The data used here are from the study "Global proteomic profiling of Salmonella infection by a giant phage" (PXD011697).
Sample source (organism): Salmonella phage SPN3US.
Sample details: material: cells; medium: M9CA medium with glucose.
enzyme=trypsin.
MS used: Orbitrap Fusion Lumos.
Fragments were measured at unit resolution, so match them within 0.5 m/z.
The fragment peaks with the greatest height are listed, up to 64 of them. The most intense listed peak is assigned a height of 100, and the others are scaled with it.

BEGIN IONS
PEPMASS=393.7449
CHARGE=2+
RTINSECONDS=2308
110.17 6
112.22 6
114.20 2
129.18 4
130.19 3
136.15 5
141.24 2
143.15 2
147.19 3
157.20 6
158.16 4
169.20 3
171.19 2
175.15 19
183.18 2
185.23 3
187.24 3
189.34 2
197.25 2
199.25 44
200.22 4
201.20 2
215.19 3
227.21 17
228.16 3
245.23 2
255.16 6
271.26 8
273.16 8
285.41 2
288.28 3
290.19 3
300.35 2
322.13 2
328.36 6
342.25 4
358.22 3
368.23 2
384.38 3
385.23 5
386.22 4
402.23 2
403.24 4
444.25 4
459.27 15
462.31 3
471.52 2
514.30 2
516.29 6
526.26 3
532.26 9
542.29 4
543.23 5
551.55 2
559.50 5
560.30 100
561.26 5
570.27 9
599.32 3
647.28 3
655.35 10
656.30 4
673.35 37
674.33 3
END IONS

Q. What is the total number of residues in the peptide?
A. Length: 7 residues.

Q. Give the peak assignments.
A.
y1 +R: 175.15
y2 +I: 288.28
y3 +N: 402.23
y4 +G: 459.27
y5 +T: 560.30
y6 +L: 673.35
b2 +IL: 227.21
y2-NH3: 271.26
y5-H2O: 542.29
y6-H2O: 655.35
a2: 199.25
y5 13C: 561.26
y6 13C: 674.33

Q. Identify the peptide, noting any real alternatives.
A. ILTGNIR (prob. 99%)

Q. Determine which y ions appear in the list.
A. y1, y2, y3, y4, y5 and y6.